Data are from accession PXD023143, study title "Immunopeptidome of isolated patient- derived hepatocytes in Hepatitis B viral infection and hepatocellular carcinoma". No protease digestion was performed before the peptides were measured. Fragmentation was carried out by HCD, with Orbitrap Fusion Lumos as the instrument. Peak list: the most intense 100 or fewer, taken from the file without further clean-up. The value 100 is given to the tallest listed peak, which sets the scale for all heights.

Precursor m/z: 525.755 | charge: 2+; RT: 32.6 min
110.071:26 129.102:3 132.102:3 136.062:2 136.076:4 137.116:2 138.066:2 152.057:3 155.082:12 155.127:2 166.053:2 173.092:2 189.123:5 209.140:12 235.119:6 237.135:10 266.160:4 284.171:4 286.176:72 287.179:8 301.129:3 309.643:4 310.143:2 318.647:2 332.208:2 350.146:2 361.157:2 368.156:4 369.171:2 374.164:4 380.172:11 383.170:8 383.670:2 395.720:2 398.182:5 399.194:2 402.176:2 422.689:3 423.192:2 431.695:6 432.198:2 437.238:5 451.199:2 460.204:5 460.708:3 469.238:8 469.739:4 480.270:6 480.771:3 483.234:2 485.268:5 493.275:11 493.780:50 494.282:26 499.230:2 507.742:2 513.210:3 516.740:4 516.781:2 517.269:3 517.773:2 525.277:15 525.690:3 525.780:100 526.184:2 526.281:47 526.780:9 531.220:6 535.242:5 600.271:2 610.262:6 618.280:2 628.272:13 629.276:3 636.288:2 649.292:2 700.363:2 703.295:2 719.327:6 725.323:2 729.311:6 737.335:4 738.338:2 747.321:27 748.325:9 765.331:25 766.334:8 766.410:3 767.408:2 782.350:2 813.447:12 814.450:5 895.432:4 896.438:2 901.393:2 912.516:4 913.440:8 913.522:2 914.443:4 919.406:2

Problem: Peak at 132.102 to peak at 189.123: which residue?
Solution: Peak-to-peak difference 57.021; matches glycine (G), residue mass 57.021.

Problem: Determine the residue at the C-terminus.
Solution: Leucine or isoleucine, i.e. L/I.

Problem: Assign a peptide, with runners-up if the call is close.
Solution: HPYHTEPGL
Reliability: almost certain

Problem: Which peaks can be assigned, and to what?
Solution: Imm-H = 110.071, y1 = 132.102, Imm-Y = 136.076, int. PG = 155.082, y2 = 189.123, b2 = 235.119, y3 = 286.176, y3 isotope = 287.179, int. YH = 301.129, b5-H2O^2+ = 309.643, b5-H2O^2+ isotope = 310.143, b5^2+ = 318.647, int. HTE-H2O = 350.146, int. HTE = 368.156, b6-H2O^2+ = 374.164, b3-H2O = 380.172, b6^2+ = 383.170, b6^2+ isotope = 383.670, b3 = 398.182, int. YHT = 402.176, b7-H2O^2+ = 422.689, b7-H2O^2+ isotope = 423.192, b7^2+ = 431.695, b7^2+ isotope = 432.198, b8-H2O^2+ = 451.199, b8^2+ = 460.204, b8^2+ isotope = 460.708, int. PYHT = 499.230, int. YHTE = 531.220, b4 = 535.242, b5-H2O = 618.280, int. PYHTE = 628.272, int. PYHTE isotope = 629.276, b5 = 636.288, int. PYHTEP = 725.323, a6 = 737.335, a6 isotope = 738.338, b6-H2O = 747.321, b6-H2O isotope = 748.325, b6 = 765.331, b6 isotope = 766.334, y8-H2O = 895.432, y8-H2O isotope = 896.438, b8-H2O = 901.393, y8 = 913.440, y8 isotope = 914.443, b8 = 919.406

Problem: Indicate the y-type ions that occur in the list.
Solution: y1, y2, y3 and y8.

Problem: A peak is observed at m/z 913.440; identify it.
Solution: m/z 913.440 is y8: the last 8 residues (PYHTEPGL), charge 1+.

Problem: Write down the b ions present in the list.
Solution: b2, b3, b4, b5, b6, b7 and b8.